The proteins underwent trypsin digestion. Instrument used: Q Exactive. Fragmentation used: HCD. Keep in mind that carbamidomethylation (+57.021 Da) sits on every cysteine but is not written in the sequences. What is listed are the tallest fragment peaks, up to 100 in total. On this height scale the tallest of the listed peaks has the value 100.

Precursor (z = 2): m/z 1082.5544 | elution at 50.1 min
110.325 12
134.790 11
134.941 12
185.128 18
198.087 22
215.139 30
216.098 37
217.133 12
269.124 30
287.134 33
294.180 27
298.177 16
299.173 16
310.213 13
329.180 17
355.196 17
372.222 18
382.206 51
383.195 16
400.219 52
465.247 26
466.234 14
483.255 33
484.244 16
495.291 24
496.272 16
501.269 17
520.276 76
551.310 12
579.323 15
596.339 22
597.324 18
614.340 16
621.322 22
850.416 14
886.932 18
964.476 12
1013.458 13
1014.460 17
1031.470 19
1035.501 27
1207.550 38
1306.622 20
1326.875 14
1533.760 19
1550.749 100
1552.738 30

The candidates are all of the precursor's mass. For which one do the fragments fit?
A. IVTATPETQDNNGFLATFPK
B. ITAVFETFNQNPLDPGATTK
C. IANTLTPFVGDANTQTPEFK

Candidate C: IANTLTPFVGDANTQTPEFK. In terms of matched b and y ions, the counts are 0 for A, 1 for B and 13 for C.

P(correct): 0.99
Peak annotations:
1550.75 → y14
520.28 → y4
400.22 → b4
382.21 → b4-18
1207.55 → y11
216.10 → internal NT
287.13 → internal ANT
215.14 → internal TL
269.12 → internal ANT-18
294.18 → y2
1035.50 → y9
495.29 → b5-18
596.34 → b6-18
621.32 → y5
198.09 → internal NT-18
1306.62 → y12
372.22 → a4
185.13 → b2
597.32 → b6-17
329.18 → internal NTL
383.20 → b4-17
299.17 → b3
614.34 → b6
496.27 → b5-17
850.42 → y7
964.48 → y8